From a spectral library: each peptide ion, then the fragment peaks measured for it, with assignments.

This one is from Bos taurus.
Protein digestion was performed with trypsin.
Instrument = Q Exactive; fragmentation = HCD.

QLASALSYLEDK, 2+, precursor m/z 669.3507
143.118; 27%
147.113; 44% "y1"
197.129; 30%
201.123; 30%
212.103; 51%
214.155; 36% "a2"
215.139; 19%
231.113; 26%
244.165; 83%
249.123; 42%
251.150; 21%
261.125; 22%
303.973; 27%
365.183; 21%
408.195; 23%
436.218; 21%
467.249; 40%
504.266; 28% "y4"
575.308; 23%
583.825; 100%
610.261; 24%
660.345; 86% "precursor-H2O++"
667.328; 30% "y5"
723.348; 25%
742.384; 21%
754.361; 50% "y6"
786.439; 26%
842.468; 35%
867.443; 32% "y7"
869.480; 34%
897.444; 22%
923.479; 23%
930.493; 50% "b9-NH3"
933.491; 62%
938.480; 20% "y8"
955.540; 34%
1025.509; 35% "y9"
1069.589; 22%
1096.549; 55% "y10"
1166.646; 21%
Reliability: 99%

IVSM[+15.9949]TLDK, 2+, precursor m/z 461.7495
145.097; 19%
147.113; 37% "y1"
159.076; 16%
173.092; 19%
175.119; 27%
183.113; 22%
185.165; 78% "a2"
201.123; 13%
203.085; 14%
213.160; 16% "b2"
216.483; 13%
216.808; 13%
240.135; 12%
338.183; 19%
359.029; 15%
374.101; 16%
420.704; 17%
452.233; 12%
452.737; 15%
455.565; 16%
472.247; 14%
476.275; 14% "y4"
509.275; 13%
535.269; 36%
543.293; 16%
569.780; 11%
596.271; 12%
604.324; 18%
624.302; 17%
645.383; 12%
646.340; 51% "y6-CH4SO"
664.309; 57%
685.392; 15%
696.331; 18%
710.339; 100% "y6"
745.412; 18% "y7-CH4SO"
749.384; 29%
763.378; 18%
809.408; 27% "y7"
810.395; 15%
Reliability: 99%